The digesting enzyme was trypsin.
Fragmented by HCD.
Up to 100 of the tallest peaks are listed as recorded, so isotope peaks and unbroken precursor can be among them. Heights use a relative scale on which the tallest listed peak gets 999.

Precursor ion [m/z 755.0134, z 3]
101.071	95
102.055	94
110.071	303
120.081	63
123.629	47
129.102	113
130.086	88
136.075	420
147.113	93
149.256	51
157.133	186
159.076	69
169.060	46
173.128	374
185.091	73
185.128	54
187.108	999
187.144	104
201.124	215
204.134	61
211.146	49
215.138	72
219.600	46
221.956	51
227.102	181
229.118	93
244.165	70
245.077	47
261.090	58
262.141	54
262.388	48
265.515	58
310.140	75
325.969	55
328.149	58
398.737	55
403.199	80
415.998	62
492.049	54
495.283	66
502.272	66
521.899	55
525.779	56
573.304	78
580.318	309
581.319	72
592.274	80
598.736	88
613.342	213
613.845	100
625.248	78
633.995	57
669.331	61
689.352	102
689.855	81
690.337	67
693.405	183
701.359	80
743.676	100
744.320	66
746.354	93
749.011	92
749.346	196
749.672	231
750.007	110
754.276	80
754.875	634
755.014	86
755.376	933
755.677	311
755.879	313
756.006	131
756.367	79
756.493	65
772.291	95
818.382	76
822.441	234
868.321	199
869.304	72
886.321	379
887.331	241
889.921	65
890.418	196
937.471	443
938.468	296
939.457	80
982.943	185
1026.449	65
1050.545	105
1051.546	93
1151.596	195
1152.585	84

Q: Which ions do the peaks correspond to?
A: y1 at 147.11, y4 at 580.32, y5 at 693.41, y6 at 822.44, y7 at 937.47, y8 at 1050.55, y8^2+ at 525.78, y9 at 1151.60, y11^2+ at 689.35, y15^2+ at 889.92, b2 at 261.09, b7 at 772.29, b8 at 886.32, y1-H2O at 129.10, y1-NH3 at 130.09, b6-H2O at 625.25, b8-H2O at 868.32, b8-NH3 at 869.30, b11-NH3^2+ at 598.74, a1 at 102.06, precursor-H2O^3+ at 749.01, precursor-NH3^3+ at 749.35, precursor^3+ at 755.01, int(SA) at 159.08, int(TL-CO) at 187.14, int(LD-CO) at 201.12, int(TL) at 215.14, int(PE) at 227.10, int(LD) at 229.12, int(DE) at 245.08, int(PET-H2O) at 310.14, int(PET) at 328.15, imm. H at 110.07, imm. Y at 136.08, y4 iso1 at 581.32, y11^2+ iso1 at 689.86, b8 iso1 at 887.33, y7 iso1 at 938.47, y8 iso1 at 1051.55

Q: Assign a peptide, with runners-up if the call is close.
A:
  EMSHSAENPETLDEIYNRK - secure, 99%

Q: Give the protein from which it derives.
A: Serine-protein kinase ATM (ATM, Q13315), residues 1133 to 1151.

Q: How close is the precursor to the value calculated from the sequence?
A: We calculate m/z 755.0147, so the error is -1.7 ppm.

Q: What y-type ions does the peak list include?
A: y1, y4, y5, y6, y7, y8, y9, y11 and y15.